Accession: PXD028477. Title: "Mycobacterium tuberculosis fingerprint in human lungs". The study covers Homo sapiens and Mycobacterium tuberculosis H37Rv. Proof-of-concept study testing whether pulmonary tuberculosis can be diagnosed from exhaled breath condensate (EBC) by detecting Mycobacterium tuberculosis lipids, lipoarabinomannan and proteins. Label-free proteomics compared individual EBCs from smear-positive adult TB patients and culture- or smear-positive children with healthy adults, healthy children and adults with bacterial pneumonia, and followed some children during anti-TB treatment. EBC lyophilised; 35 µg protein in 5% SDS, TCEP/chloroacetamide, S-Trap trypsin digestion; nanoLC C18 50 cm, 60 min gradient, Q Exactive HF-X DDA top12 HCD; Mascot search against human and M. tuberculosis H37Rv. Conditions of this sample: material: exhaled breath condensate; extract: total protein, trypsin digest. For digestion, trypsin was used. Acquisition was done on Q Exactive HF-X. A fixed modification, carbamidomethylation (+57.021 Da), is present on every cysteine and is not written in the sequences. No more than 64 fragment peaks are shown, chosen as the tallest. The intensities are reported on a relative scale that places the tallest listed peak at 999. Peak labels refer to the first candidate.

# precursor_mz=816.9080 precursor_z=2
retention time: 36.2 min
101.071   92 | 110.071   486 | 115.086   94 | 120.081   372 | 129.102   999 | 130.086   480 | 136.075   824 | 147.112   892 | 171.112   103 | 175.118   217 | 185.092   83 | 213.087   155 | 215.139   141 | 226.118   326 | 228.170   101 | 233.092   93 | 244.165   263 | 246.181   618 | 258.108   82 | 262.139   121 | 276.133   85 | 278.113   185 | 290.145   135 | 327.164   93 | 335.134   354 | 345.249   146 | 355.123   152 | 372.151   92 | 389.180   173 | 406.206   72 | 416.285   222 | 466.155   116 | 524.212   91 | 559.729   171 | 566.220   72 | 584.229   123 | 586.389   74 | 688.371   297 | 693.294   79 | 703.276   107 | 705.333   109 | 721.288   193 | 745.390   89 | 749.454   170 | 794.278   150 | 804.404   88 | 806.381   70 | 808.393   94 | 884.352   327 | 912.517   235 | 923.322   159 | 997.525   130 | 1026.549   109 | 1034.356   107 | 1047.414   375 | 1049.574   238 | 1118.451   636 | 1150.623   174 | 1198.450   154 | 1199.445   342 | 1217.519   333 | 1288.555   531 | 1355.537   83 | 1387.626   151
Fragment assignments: 101.071 Q immonium, 110.071 H immonium, 129.102 y1-H2O, 130.086 y1-NH3, 136.075 Y immonium, 147.112 y1, 171.112 int AV, 226.118 int PQ, 228.170 y2-H2O, 246.181 y2, 327.164 int PQT, 345.249 y3, 355.123 b3, 416.285 y4, 466.155 b4-NH3, 524.212 b8^2+, 559.729 b9^2+, 566.220 b5-H2O, 584.229 b5, 586.389 y6, 688.371 y12^2+, 693.294 a6, 703.276 b6-H2O, 721.288 b6, 745.390 y13^2+, 749.454 y7, 808.393 precursor-NH3^2+, 884.352 b7, 912.517 y8, 1047.414 b8, 1049.574 y9, 1118.451 b9, 1150.623 y10, 1217.519 b10, 1288.555 b11, 1387.626 b12
Proposed peptide: [Formyl]-DNPQTHYYAVAVVK
Confidence: 0.85
Other candidates: nothing close
Modified residues: formylation on the N-terminus | Formula: C74H109N19O23 | Share of listed intensity explained: 71% | Taxon: Bos taurus | Neutral mass: 1631.801 Da | Order taken from the database: none